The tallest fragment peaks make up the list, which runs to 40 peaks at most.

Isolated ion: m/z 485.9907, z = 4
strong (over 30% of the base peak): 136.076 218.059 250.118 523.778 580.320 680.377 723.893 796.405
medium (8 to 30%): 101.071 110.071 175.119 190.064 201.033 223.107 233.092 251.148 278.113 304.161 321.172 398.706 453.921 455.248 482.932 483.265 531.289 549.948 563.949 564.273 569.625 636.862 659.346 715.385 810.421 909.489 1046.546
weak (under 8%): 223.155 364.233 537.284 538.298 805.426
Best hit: GC[Carbamidomethyl]NYSSLLHIHQNIER, probability 99%
Formula: C82H129N27O26S; Precursor mass error: +0.7 ppm; Intensity explained: 88%; Bond coverage: 13 of 15; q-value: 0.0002
Identified fragments: y12++ 723.89; internal NY-CO 250.12; y11++ 680.38; y8++ 523.78; y6 796.41; immonium Y 136.08; y9++ 580.32; b2 218.06; y5 659.35; y7 909.49; y10++ 636.86; immonium Q 101.07; y4 531.29; a2 190.06; internal LH 251.15; immonium H 110.07; internal NY 278.11; y12+++ isotope 483.27; y11+++ 453.92; y6++ 398.71; y1 175.12; y7++ 455.25; b10-H2O++ 564.27; y12+++ 482.93; y8 1046.55; y12-NH3++ 715.39; y2 304.16; y5-H2O++ 321.17; y13++ 805.43; internal LH-CO 223.16; y13+++ 537.28; internal LLH 364.23

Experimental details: The sample: run type: standard; material: synthetic tryptic peptide pool. Tandem mass spectra were obtained on Orbitrap Fusion ETD by means of HCD fragmentation. The sample consists of synthetic peptides.